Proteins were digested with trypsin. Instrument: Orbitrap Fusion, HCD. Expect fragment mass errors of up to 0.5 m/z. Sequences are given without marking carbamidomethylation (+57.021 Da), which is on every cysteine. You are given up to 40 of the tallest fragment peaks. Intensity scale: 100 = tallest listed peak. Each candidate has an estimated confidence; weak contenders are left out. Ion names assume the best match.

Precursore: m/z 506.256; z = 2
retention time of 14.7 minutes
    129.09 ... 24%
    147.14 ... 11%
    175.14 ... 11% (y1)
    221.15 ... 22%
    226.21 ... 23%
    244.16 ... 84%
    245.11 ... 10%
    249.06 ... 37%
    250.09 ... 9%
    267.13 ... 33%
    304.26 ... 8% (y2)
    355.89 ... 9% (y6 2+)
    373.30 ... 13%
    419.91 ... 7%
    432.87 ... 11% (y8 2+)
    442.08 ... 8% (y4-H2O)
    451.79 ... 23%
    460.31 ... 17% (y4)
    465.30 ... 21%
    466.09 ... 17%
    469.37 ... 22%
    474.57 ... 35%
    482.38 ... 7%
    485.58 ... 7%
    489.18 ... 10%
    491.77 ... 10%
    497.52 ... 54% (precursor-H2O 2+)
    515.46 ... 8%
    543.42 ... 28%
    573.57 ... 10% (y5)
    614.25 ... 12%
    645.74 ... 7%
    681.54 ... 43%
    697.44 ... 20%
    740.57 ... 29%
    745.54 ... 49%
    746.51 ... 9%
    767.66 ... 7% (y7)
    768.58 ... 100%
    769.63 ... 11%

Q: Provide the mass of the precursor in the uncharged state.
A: 1010.497 Da. Working: subtract the proton mass 1.00728 from the m/z, then multiply by 2.

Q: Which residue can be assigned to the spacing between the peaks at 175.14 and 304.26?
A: That is a gap of 129.12, so it matches glutamate (E) (residue mass 129.04).

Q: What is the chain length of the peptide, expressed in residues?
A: Peptide length = 9 residues.

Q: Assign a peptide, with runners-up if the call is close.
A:
#1 M[Oxidation]PGHLGVER (90%)

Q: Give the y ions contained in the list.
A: y1, y2, y4, y5, y6, y7 and y8.

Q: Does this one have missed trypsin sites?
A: No site was missed.

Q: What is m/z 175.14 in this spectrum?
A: m/z 175.14 is due to y1, that is, the last residue (R), charge 1+.

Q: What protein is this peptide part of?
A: Large ribosomal subunit protein uL3 (rplC, A9W4Q1), residues 162 to 170.